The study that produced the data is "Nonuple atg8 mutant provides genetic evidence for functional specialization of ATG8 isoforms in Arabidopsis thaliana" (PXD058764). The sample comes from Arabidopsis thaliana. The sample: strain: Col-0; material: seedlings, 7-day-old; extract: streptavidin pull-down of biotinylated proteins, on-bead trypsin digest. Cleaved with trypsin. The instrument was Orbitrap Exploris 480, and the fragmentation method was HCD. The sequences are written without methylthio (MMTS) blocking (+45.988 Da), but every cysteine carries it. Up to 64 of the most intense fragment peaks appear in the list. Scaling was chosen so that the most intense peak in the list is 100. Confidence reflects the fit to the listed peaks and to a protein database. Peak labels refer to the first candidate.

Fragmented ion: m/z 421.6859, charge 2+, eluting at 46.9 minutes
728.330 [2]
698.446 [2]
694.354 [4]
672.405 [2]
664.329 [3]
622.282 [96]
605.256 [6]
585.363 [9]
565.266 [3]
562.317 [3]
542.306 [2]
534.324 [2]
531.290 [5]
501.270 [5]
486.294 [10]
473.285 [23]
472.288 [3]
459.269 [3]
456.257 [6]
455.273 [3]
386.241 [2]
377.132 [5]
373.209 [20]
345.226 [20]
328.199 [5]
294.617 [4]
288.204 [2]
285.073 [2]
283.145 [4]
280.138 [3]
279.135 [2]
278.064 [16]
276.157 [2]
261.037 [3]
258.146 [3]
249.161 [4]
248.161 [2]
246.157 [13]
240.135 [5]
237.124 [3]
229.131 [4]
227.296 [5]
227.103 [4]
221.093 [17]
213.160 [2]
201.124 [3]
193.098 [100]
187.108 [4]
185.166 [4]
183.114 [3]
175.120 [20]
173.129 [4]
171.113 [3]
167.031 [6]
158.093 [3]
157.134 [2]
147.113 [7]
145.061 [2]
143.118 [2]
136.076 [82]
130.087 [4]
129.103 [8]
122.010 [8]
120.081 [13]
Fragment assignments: 175.120 [y1], 246.157 [y2], 345.226 [y3], 473.285 [y4], 622.282 [y5], 221.093 [b2], 158.093 [y1-17], 229.131 [y2-17], 328.199 [y3-17], 455.273 [y4-18], 456.257 [y4-17], 605.256 [y5-17], 193.098 [a2], 143.118 [internal-VA-28], 171.113 [internal-VA], 278.064 [internal-CQ], 377.132 [internal-CQV], 136.076 [imm(Y)]
Call: GYCQVAR - 0.99
Monoisotopic mass: 841.3575 Da
Precursor mass error: -0.3 ppm
Explained intensity: 68%
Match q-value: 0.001